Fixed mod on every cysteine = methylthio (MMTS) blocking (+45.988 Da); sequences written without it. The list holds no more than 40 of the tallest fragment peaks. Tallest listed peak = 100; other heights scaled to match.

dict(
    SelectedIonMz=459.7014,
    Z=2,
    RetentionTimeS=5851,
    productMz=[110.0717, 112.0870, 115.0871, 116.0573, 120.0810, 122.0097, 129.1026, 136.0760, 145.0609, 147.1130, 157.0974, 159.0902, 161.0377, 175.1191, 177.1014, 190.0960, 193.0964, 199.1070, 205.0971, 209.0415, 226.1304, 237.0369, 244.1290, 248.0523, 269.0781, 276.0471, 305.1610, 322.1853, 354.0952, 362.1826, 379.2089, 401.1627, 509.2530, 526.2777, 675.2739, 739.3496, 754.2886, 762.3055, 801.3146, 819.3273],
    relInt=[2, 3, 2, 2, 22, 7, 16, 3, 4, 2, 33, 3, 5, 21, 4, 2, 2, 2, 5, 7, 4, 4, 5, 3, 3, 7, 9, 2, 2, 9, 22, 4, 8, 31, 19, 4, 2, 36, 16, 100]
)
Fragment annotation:
y1	175.1191
y2	322.1853
y3	379.2089
y4	526.2777
y5	675.2739
y6	762.3055
y7	819.3273
b2	157.0974
b3	244.1290
y2-NH3	305.1610
y3-NH3	362.1826
y4-NH3	509.2530
y7-H2O	801.3146
y7-H2O++	401.1627
a2	129.1026
int. GS	145.0609
int. FG-CO	177.1014
int. FG	205.0971
int. SC-CO	209.0415
int. SC	237.0369
int. CFG	354.0952
imm. R-NH3	112.0870
imm. F	120.0810
Proposed sequence: VGSCFGFR
P(correct): 99%
Could also be: none found
Mods: only the fixed ones | Calculated mass: 917.3888 Da | Intensity explained: 87% | Backbone bonds with an ion: 7 of 7 | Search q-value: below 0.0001 | Measured neutral mass: 917.388 Da | Order taken from the database: none

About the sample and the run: The sample was obtained from Gallus gallus. Sample details: strain: specific-pathogen-free White Leghorn; material: spleen; time: 4 days post-infection. Digest: trypsin. For these measurements the instrument was Q Exactive.